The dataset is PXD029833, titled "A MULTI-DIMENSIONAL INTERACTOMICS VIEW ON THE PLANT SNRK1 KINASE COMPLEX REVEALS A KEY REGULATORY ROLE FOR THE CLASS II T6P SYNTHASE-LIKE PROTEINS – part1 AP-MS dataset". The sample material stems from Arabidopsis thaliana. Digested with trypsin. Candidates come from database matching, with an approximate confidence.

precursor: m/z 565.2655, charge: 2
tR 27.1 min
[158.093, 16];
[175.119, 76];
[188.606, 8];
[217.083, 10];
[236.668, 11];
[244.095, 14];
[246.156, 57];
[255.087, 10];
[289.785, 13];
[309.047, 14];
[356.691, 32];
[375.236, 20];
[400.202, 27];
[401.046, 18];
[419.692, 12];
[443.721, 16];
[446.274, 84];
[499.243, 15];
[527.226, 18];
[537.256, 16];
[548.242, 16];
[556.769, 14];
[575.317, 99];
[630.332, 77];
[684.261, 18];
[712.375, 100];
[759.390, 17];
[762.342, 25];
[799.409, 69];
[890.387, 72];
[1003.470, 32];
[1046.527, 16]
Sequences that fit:
1. GGESSHEASLR, probability 0.99
Modifications: none; Theoretical neutral mass: 1128.5160 Da; Mass error: +0.4 ppm; Matched intensity: 55%; Bonds covered: 7 of 10; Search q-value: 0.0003; Residues the ladder does not order: G1-E3, S9-L10
Assignments:
[158.093, 16] (y1-NH3);
[175.119, 76] (y1);
[188.606, 8] (unknown);
[217.083, 10] (int(ES));
[236.668, 11] (unknown);
[244.095, 14] (b3);
[246.156, 57] (unknown);
[255.087, 10] (unknown);
[289.785, 13] (unknown);
[309.047, 14] (unknown);
[356.691, 32] (y6^2+);
[375.236, 20] (y3);
[400.202, 27] (unknown);
[401.046, 18] (unknown);
[419.692, 12] (unknown);
[443.721, 16] (y8^2+);
[446.274, 84] (y4);
[499.243, 15] (y9-H2O^2+);
[527.226, 18] (unknown);
[537.256, 16] (unknown);
[548.242, 16] (unknown);
[556.769, 14] (unknown);
[575.317, 99] (y5);
[630.332, 77] (unknown);
[684.261, 18] (b7);
[712.375, 100] (y6);
[759.390, 17] (unknown);
[762.342, 25] (unknown);
[799.409, 69] (y7);
[890.387, 72] (unknown);
[1003.470, 32] (unknown);
[1046.527, 16] (unknown)